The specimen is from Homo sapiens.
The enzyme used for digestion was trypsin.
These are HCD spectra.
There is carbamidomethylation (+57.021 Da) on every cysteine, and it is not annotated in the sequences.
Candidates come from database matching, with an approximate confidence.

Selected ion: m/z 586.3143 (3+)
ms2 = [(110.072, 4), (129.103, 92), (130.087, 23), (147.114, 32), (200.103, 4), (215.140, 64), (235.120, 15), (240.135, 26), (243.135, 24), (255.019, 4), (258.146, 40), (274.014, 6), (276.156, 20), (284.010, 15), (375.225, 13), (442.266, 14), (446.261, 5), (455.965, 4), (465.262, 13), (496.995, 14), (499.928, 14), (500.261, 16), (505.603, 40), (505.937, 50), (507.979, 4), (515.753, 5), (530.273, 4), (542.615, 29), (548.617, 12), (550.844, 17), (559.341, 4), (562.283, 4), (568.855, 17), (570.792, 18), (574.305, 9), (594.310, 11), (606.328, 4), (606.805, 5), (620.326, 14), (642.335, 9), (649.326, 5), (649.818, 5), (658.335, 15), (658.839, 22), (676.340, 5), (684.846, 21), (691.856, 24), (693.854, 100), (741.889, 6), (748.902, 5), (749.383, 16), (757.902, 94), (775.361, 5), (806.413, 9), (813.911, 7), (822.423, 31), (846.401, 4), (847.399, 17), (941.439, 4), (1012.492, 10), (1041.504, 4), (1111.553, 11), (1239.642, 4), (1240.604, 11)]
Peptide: LEKAQEENRNVAVEK, 0.99
Elemental formula: C73H125N23O27; Theoretical neutral mass: 1755.9115 Da; Explained intensity: 70%; Cleavages seen: 11 of 14; Taxon: Homo sapiens; Neutral mass: 1755.921 Da; Order taken from the database: N8-N10
Identified fragments: 129.103 = y1-H2O+, 130.087 = y1-NH3+, 147.114 = y1+, 200.103 = int. AQ, 215.140 = a2+, 243.135 = b2+, 258.146 = y2-H2O+, 276.156 = y2+, 375.225 = y3+, 442.266 = b4+, 446.261 = y4+, 465.262 = y8++, 505.603 = y13+++, 505.937 = y13+++ M+1, 548.617 = y14+++, 594.310 = y10++, 606.805 = b10++, 649.326 = y11-H2O++, 649.818 = y11-NH3++, 658.335 = y11++, 658.839 = y11++ M+1, 684.846 = y12-H2O++, 691.856 = b12++, 693.854 = y12++, 748.902 = y13-H2O++, 749.383 = y13-NH3++, 757.902 = y13++, 813.911 = y14-NH3++, 822.423 = y14++